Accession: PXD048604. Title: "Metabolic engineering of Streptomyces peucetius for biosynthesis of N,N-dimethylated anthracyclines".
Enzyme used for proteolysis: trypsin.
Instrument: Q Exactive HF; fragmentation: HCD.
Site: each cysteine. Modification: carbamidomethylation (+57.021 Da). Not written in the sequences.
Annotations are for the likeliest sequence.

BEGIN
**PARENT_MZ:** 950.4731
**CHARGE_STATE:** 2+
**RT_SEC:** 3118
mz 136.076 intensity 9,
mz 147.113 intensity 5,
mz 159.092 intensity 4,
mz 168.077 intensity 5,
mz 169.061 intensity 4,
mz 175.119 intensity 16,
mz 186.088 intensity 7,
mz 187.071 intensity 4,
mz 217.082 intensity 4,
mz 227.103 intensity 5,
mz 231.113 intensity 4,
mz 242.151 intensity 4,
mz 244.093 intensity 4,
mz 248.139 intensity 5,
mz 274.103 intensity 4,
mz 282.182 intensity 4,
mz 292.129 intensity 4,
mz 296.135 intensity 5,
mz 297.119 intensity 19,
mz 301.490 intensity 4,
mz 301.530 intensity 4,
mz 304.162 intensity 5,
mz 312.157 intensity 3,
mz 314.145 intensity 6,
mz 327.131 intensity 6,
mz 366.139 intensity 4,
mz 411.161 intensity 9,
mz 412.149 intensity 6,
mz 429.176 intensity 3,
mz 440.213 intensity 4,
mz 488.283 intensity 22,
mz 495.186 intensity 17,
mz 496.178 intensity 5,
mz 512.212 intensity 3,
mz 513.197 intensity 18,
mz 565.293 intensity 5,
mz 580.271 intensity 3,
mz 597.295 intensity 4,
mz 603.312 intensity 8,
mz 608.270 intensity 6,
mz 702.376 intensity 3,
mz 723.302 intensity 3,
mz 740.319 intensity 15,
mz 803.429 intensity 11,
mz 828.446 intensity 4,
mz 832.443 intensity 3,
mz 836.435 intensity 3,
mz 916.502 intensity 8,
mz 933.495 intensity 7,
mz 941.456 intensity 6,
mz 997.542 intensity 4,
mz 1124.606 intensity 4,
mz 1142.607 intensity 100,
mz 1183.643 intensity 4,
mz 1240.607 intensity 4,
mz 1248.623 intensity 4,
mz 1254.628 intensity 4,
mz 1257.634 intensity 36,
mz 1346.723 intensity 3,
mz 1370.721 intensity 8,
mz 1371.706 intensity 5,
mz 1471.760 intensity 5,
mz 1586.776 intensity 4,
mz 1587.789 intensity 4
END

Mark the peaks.
175.119 is y1 +R, 304.162 is y2 +E, 488.283 is y4 +AL, 603.312 is y5 +D, 702.376 is y6 +V, 803.429 is y7 +T, 916.502 is y8 +L, 1142.607 is y10 +PE, 1257.634 is y11 +D, 1370.721 is y12 +I, 1471.760 is y13 +T, 1586.776 is y14 +D, 186.088 is b2 +QG, 314.145 is b3 +Q, 429.176 is b4 +D, 1124.606 is y10-H2O, 1240.607 is y11-NH3, 168.077 is b2-H2O, 169.061 is b2-NH3, 296.135 is b3-H2O, 297.119 is b3-NH3, 411.161 is b4-H2O, 412.149 is b4-NH3, 512.212 is b5-H2O, 513.197 is b5-NH3, 740.319 is b7-H2O, 941.456 is precursor-H2O(2+), 187.071 is internal DA, 217.082 is internal DT, 227.103 is internal PE, 244.093 is internal QD, 1587.789 is y14 M+1

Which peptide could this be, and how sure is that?
QGQDTIDPELTVDALER (99%)

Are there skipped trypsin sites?
Zero missed sites.